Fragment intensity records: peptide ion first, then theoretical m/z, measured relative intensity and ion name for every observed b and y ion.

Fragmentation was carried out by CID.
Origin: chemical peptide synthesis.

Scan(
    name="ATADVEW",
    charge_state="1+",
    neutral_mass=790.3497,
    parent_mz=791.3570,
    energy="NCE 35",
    x=[619.27, 587.27, 548.24, 458.22, 433.21, 359.16, 334.14],
    int=[80, 999, 30, 539, 50, 90, 50],
    assignment=["y5", "b6", "y4", "b5", "y3", "b4", "y2"]
)

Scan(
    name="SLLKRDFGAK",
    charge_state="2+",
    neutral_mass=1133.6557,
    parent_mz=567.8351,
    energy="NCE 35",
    x=[988.56, 934.55, 917.52, 860.50, 821.46, 713.43, 693.37, 598.40, 537.27, 524.32, 494.78, 467.78, 459.26, 442.30, 430.75, 422.24, 411.24, 357.22, 347.19, 314.21, 275.17, 269.14, 218.15, 201.12],
    int=[260, 100, 90, 80, 120, 999, 140, 40, 80, 70, 100, 290, 60, 10, 10, 839, 40, 10, 10, 20, 60, 20, 30, 70],
    assignment=["b9", "y8", "b8", "b7", "y7", "b6", "y6", "b5", "y5", "y9++", "b9++", "y8++", "b8++", "b4", "b7++", "y4", "y7++", "b6++", "y6++", "b3", "y3", "y5++", "y2", "b2"]
)

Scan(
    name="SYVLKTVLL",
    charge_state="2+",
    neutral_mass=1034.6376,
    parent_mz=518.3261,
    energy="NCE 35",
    x=[904.55, 791.47, 785.55, 692.40, 686.48, 591.35, 573.40, 474.81, 463.26, 452.78, 445.30, 396.24, 393.28, 350.17, 344.25, 296.18, 251.10, 245.19],
    int=[579, 290, 999, 30, 579, 40, 280, 70, 180, 569, 110, 60, 60, 320, 20, 30, 500, 180],
    assignment=["b8", "b7", "y7", "b6", "y6", "b5", "y5", "y8++", "b4", "b8++", "y4", "b7++", "y7++", "b3", "y3", "b5++", "b2", "y2"]
)

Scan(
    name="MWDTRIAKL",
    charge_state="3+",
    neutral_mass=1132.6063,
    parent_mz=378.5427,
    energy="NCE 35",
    x=[501.76, 433.15, 408.75, 351.24, 318.13, 132.10],
    int=[999, 190, 250, 799, 60, 10],
    assignment=["b8++", "b3", "y7++", "y6++", "b2", "y1"]
)

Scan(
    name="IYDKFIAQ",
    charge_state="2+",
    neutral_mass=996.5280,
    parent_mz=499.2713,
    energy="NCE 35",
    x=[884.45, 851.47, 780.43, 721.39, 667.34, 606.36, 520.28, 478.27, 442.73, 426.24, 392.18, 331.20, 277.15, 218.11, 147.08],
    int=[140, 280, 260, 999, 20, 60, 30, 20, 170, 10, 60, 20, 270, 130, 40],
    assignment=["y7", "b7", "b6", "y6", "b5", "y5", "b4", "y4", "y7++", "b7++", "b3", "y3", "b2", "y2", "y1"]
)

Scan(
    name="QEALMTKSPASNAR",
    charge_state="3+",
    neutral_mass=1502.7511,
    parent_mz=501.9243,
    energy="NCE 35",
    x=[802.41, 702.35, 688.35, 674.32, 623.83, 615.32, 588.31, 531.77, 518.27, 493.75, 466.25, 447.23, 445.23, 415.73, 360.20, 351.68, 308.16],
    int=[95, 143, 190, 95, 333, 285, 143, 999, 143, 95, 999, 190, 95, 190, 618, 285, 523],
    assignment=["b7", "y7", "y13++", "b6", "y12++", "y6", "y11++", "y10++", "y5", "b9++", "y9++", "y4", "b8++", "y8++", "y3", "y7++", "y6++"]
)

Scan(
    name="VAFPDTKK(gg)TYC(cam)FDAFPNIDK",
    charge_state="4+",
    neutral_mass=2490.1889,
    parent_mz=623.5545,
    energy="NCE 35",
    x=[1058.99, 1001.54, 953.45, 930.95, 919.45, 879.91, 866.90, 844.39, 804.43, 798.05, 786.88, 774.37, 759.40, 744.03, 733.39, 725.35, 713.35, 706.33, 695.31, 692.99, 668.32, 654.65, 635.97, 633.33, 631.31, 586.94, 586.32, 578.27, 563.26, 551.80, 533.76, 530.26, 524.92, 501.27, 489.27, 475.90, 460.23, 415.23, 402.72, 375.22, 368.20, 367.20, 318.18, 293.66, 262.14, 245.14],
    int=[20, 10, 150, 10, 50, 699, 20, 140, 180, 110, 60, 689, 120, 30, 210, 170, 60, 40, 20, 20, 20, 30, 100, 20, 20, 609, 999, 40, 240, 20, 30, 50, 50, 30, 40, 20, 40, 10, 30, 10, 10, 80, 40, 150, 20, 20],
    assignment=["b17++", "b8", "b15++", "y14++", "y8", "b14++", "y13++", "b13++", "y7", "y19+++", "b12++", "y18+++", "b7", "b18+++", "y6", "y17+++", "b11++", "b17+++", "y11++", "y16+++", "b16+++", "y15+++", "b15+++", "b10++", "b6", "b14+++", "y5", "y13+++", "b13+++", "b9++", "y9++", "b5", "b12+++", "b8++", "y4", "b11+++", "y8++", "b4", "y7++", "y3", "b9+++", "y6++", "b3", "y5++", "y2", "y4++"]
)

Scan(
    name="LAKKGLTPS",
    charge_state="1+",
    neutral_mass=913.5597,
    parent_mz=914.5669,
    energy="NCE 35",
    x=[809.52, 801.48, 730.45, 712.47, 611.42, 602.35, 498.34, 441.32],
    int=[80, 10, 70, 999, 150, 130, 20, 40],
    assignment=["b8", "y8", "y7", "b7", "b6", "y6", "b5", "b4"]
)